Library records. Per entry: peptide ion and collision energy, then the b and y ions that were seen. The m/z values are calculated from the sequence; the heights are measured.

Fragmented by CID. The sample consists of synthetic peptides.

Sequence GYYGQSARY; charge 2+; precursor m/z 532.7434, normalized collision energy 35
422.701 (100) "y(7)++" / 681.331 (70) "y(6)+" / 496.251 (42) "y(4)+" /
844.395 (41) "y(7)+" / 883.406 (25) "b(8)+" / 442.206 (22) "b(8)++" /
384.155 (22) "b(3)+" / 624.310 (19) "y(5)+" / 409.219 (17) "y(3)+" /
338.182 (15) "y(2)+" / 221.092 (14) "b(2)+" / 569.235 (14) "b(5)+" /
441.177 (10) "b(4)+" / 182.081 (9) "y(1)+" / 656.267 (7) "b(6)+" /
727.305 (6) "b(7)+" / 312.659 (2) "y(5)++" / 504.233 (2) "y(8)++" /
341.169 (1) "y(6)++"

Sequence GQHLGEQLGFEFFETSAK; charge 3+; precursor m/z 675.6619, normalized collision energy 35
598.788 (100) "b(11)++" / 829.409 (80) "y(7)+" / 638.316 (60) "y(11)++" /
958.452 (55) "y(8)+" / 904.418 (42) "b(16)++" / 553.264 (41) "y(9)++" /
682.341 (41) "y(6)+" / 534.267 (41) "b(10)++" / 406.230 (40) "y(4)+" /
920.449 (40) "y(16)++" / 920.458 (40) "b(9)+" / 535.272 (39) "y(5)+" /
622.294 (30) "b(6)+" / 860.902 (28) "b(15)++" / 810.378 (28) "b(14)++" /
750.353 (27) "b(7)+" / 1162.542 (27) "y(10)+" / 460.733 (24) "b(9)++" /
863.437 (23) "b(8)+" / 581.774 (23) "y(10)++" / 1105.520 (22) "y(9)+" /
851.920 (20) "y(15)++" / 415.208 (19) "y(7)++" / 432.222 (18) "b(8)++" /
745.857 (15) "b(13)++" / 702.346 (14) "y(12)++" / 939.936 (14) "b(17)++" /
795.378 (12) "y(14)++" / 436.230 (11) "b(4)+" / 479.729 (11) "y(8)++" /
305.182 (10) "y(3)+" / 247.130 (10) "b(5)++" / 1067.527 (10) "b(10)+" /
375.680 (9) "b(7)++" / 766.867 (8) "y(13)++" / 984.479 (6) "y(17)++" /
1196.569 (6) "b(11)+" / 493.252 (6) "b(5)+" / 323.146 (5) "b(3)+" /
268.140 (4) "y(5)++" / 218.150 (3) "y(2)+" / 218.619 (3) "b(4)++" /
1343.638 (1) "b(12)+" / 186.087 (1) "b(2)+"

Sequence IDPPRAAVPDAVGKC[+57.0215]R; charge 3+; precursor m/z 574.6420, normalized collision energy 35
747.404 (100) "y(14)++" / 451.729 (63) "y(8)++" / 520.266 (46) "y(4)+" /
345.689 (34) "y(6)++" / 552.296 (28) "b(11)++" / 805.398 (20) "y(7)+" /
820.468 (19) "b(8)+" / 403.203 (16) "y(7)++" / 902.451 (15) "y(8)+" /
410.737 (13) "b(8)++" / 694.388 (12) "b(14)++" / 619.334 (12) "y(5)+" /
698.878 (12) "y(13)++" / 690.372 (11) "y(6)+" / 516.777 (8) "b(10)++" /
463.245 (7) "y(3)+" / 310.171 (7) "y(5)++" / 1032.547 (7) "b(10)+" /
335.150 (7) "y(2)+" / 260.637 (6) "y(4)++" / 501.263 (5) "y(9)++" /
229.118 (5) "b(2)+" / 459.264 (5) "b(9)++" / 175.119 (5) "y(1)+" /
601.830 (4) "b(12)++" / 721.399 (4) "b(7)+" / 1103.584 (3) "b(11)+" /
630.341 (3) "b(13)++" / 774.404 (3) "b(15)++" / 650.351 (3) "y(12)++" /
650.362 (3) "b(6)+" / 361.203 (2) "b(7)++" / 423.224 (2) "b(4)+" /
326.171 (1) "b(3)+" / 232.126 (1) "y(3)++" / 290.166 (1) "b(5)++" /
1202.653 (1) "b(12)+" / 1001.520 (1) "y(9)+" / 579.325 (1) "b(5)+" /
917.520 (1) "b(9)+" / 1259.674 (1) "b(13)+" / 1143.594 (1) "y(11)+"

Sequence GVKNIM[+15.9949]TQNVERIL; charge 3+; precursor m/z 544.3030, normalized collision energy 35
750.404 (100) "b(13)++" / 530.330 (86) "y(4)+" / 743.441 (70) "y(6)+" /
693.862 (47) "b(12)++" / 737.906 (40) "y(12)++" / 629.398 (38) "y(5)+" /
444.734 (33) "b(8)++" / 486.777 (31) "y(8)++" / 501.755 (23) "b(9)++" /
659.354 (22) "b(6)+" / 436.253 (20) "y(7)++" / 551.290 (19) "b(10)++" /
512.319 (15) "b(5)+" / 673.858 (13) "y(11)++" / 401.287 (13) "y(3)+" /
372.224 (11) "y(6)++" / 560.295 (11) "y(9)++" / 380.705 (9) "b(7)++" /
760.402 (7) "b(7)+" / 615.811 (7) "b(11)++" / 888.461 (7) "b(8)+" /
330.181 (5) "b(6)++" / 245.186 (5) "y(2)+" / 871.500 (4) "y(7)+" /
616.837 (3) "y(10)++" / 315.203 (3) "y(5)++" / 1002.504 (3) "b(9)+" /
972.547 (3) "y(8)+" / 285.192 (3) "b(3)+" / 399.235 (3) "b(4)+" /
200.121 (1) "b(4)++" / 157.097 (1) "b(2)+" / 201.147 (1) "y(3)++" /
1119.583 (1) "y(9)+" / 787.440 (1) "y(13)++" / 256.663 (1) "b(5)++" /
1101.572 (1) "b(10)+" / 265.668 (1) "y(4)++"

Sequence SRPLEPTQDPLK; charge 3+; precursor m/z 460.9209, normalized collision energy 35
455.243 (100) "b(8)++" / 583.320 (25) "b(5)+" / 357.250 (21) "y(3)+" /
399.721 (20) "y(7)++" / 292.164 (14) "b(5)++" / 391.214 (14) "b(7)++" /
798.436 (4) "y(7)+" / 781.420 (2) "b(7)+" / 244.140 (2) "b(2)+" /
600.335 (2) "y(5)+" / 472.277 (1) "y(4)+" / 147.113 (1) "y(1)+" /
340.690 (1) "b(6)++" / 341.193 (1) "b(3)+" / 617.825 (1) "b(11)++" /
569.311 (1) "y(10)++" / 680.373 (1) "b(6)+" / 561.283 (1) "b(10)++" /
701.383 (1) "y(6)+" / 300.671 (1) "y(5)++" / 260.197 (1) "y(2)+" /
512.757 (1) "b(9)++" / 520.785 (1) "y(9)++" / 351.195 (1) "y(6)++" /
647.362 (1) "y(11)++" / 171.100 (1) "b(3)++" / 909.479 (1) "b(8)+" /
179.128 (1) "y(3)++" / 927.478 (1) "y(8)+" / 1024.506 (1) "b(9)+" /
464.243 (1) "y(8)++"

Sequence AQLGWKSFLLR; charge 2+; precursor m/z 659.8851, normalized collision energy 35
560.337 (100) "y(9)++" / 635.388 (67) "y(5)+" / 1006.583 (62) "y(8)+" /
763.482 (56) "y(6)+" / 1119.667 (36) "y(9)+" / 949.562 (25) "y(7)+" /
503.795 (19) "y(8)++" / 556.288 (14) "b(5)+" / 548.355 (13) "y(4)+" /
200.103 (10) "b(2)+" / 624.367 (8) "y(10)++" / 1144.651 (8) "b(10)+" /
771.415 (6) "b(7)+" / 401.287 (6) "y(3)+" / 288.203 (5) "y(2)+" /
1031.567 (5) "b(9)+" / 313.187 (4) "b(3)+" / 475.285 (4) "y(7)++" /
370.208 (4) "b(4)+" / 382.245 (3) "y(6)++" / 918.483 (3) "b(8)+" /
684.383 (2) "b(6)+" / 386.211 (1) "b(7)++" / 516.287 (1) "b(9)++" /
318.197 (1) "y(5)++"

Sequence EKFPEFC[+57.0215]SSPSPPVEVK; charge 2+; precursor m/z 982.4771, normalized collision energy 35
1559.741 (100) "y(14)+" / 853.908 (83) "y(15)++" / 668.398 (77) "y(6)+" /
780.374 (74) "y(14)++" / 852.483 (63) "y(8)+" / 1186.577 (43) "y(11)+" /
405.213 (37) "b(3)+" / 1026.547 (34) "y(10)+" / 1333.646 (33) "y(12)+" /
1296.557 (28) "b(11)+" / 939.515 (28) "y(9)+" / 917.956 (26) "y(16)++" /
909.424 (17) "b(16)++" / 1112.472 (16) "b(9)+" / 1718.773 (14) "b(15)+" /
1706.809 (13) "y(15)+" / 938.408 (13) "b(7)+" / 1462.688 (11) "y(13)+" /
778.377 (9) "b(6)+" / 571.345 (9) "y(5)+" / 859.890 (8) "b(15)++" /
1589.730 (8) "b(14)+" / 755.430 (7) "y(7)+" / 375.224 (7) "y(3)+" /
631.309 (6) "b(5)+" / 1025.440 (6) "b(8)+" / 795.369 (5) "b(14)++" /
502.266 (4) "b(4)+" / 1817.841 (3) "b(16)+" / 667.326 (3) "y(12)++" /
1393.609 (2) "b(12)+" / 474.292 (2) "y(4)+" / 731.848 (1) "y(13)++" /
1209.525 (1) "b(10)+" / 426.745 (1) "y(8)++" / 513.224 (1) "b(8)++" /
745.835 (1) "b(13)++" / 605.266 (1) "b(10)++" / 1490.662 (1) "b(13)+" /
470.261 (1) "y(9)++" / 1834.904 (1) "y(16)+"

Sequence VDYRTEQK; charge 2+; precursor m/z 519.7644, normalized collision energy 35
412.717 (100) "y(6)++" / 764.357 (14) "b(6)+" / 892.416 (5) "b(7)+" /
275.171 (4) "y(2)+" / 470.230 (3) "y(7)++" / 824.426 (2) "y(6)+" /
404.214 (2) "y(3)+" / 215.103 (1) "b(2)+" / 939.453 (1) "y(7)+" /
534.267 (1) "b(4)+" / 635.315 (1) "b(5)+" / 378.166 (1) "b(3)+" /
382.682 (1) "b(6)++" / 253.134 (1) "y(4)++" / 331.185 (1) "y(5)++" /
661.363 (1) "y(5)+" / 147.113 (1) "y(1)+"

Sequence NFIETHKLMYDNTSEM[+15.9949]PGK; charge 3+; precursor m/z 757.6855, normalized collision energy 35
1005.469 (100) "y(17)++" / 948.927 (79) "y(16)++" / 696.834 (40) "b(11)++" /
985.935 (39) "b(16)++" / 884.406 (38) "y(15)++" / 664.297 (33) "y(6)+" /
879.388 (31) "y(8)+" / 375.203 (28) "b(3)+" / 994.415 (23) "y(9)+" /
301.187 (21) "y(3)+" / 1157.478 (21) "y(10)+" / 833.882 (19) "y(14)++" /
262.119 (15) "b(2)+" / 557.789 (15) "b(9)++" / 639.321 (14) "b(10)++" /
701.305 (13) "y(12)++" / 765.345 (11) "y(7)+" / 765.352 (11) "y(13)++" /
912.417 (10) "b(15)++" / 577.265 (7) "y(5)+" / 1288.518 (7) "y(11)+" /
448.222 (7) "y(4)+" / 579.243 (6) "y(10)++" / 870.447 (6) "b(7)+" /
644.763 (6) "y(11)++" / 492.269 (5) "b(8)++" / 804.380 (5) "b(13)++" /
1114.571 (5) "b(9)+" / 983.531 (5) "b(8)+" / 1079.003 (5) "y(18)++" /
504.245 (5) "b(4)+" / 742.352 (4) "b(6)+" / 847.896 (4) "b(14)++" /
1062.972 (2) "b(18)++" / 605.293 (2) "b(5)+" / 1401.603 (2) "y(12)+" /
1392.662 (2) "b(11)+" / 1277.635 (1) "b(10)+" / 440.197 (1) "y(8)++" /
1034.461 (1) "b(17)++" / 383.176 (1) "y(7)++" / 289.136 (1) "y(5)++" /
1529.697 (1) "y(13)+" / 224.615 (1) "y(4)++" / 1506.705 (1) "b(12)+" /
1607.752 (1) "b(13)+" / 1694.784 (1) "b(14)+"

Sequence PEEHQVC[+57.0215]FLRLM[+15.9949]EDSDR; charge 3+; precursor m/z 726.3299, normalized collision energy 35
705.353 (100) "b(11)++" / 842.893 (19) "y(13)++" / 843.392 (19) "b(13)++" /
911.422 (17) "y(14)++" / 900.906 (14) "b(14)++" / 377.178 (10) "y(3)+" /
944.422 (9) "b(15)++" / 621.247 (6) "y(5)+" / 621.263 (6) "b(5)+" /
493.204 (4) "b(4)+" / 648.811 (4) "b(10)++" / 649.314 (4) "y(10)++" /
720.331 (4) "b(6)+" / 492.205 (3) "y(4)+" / 356.145 (3) "b(3)+" /
880.362 (2) "b(7)+" / 881.367 (2) "y(7)+" / 519.238 (2) "y(8)++" /
227.103 (2) "b(2)+" / 575.780 (1) "y(9)++" / 768.283 (1) "y(6)+" /
1140.514 (1) "b(9)+" / 1027.430 (1) "b(8)+" / 441.187 (1) "y(7)++" /
311.127 (1) "y(5)++" / 311.135 (1) "b(5)++" / 1296.615 (1) "b(10)+" /
360.669 (1) "b(6)++" / 1037.468 (1) "y(8)+" / 1297.620 (1) "y(10)+" /
1150.552 (1) "y(9)+" / 290.146 (1) "y(2)+" / 1409.699 (1) "b(11)+" /
1457.651 (1) "y(11)+" / 384.645 (1) "y(6)++"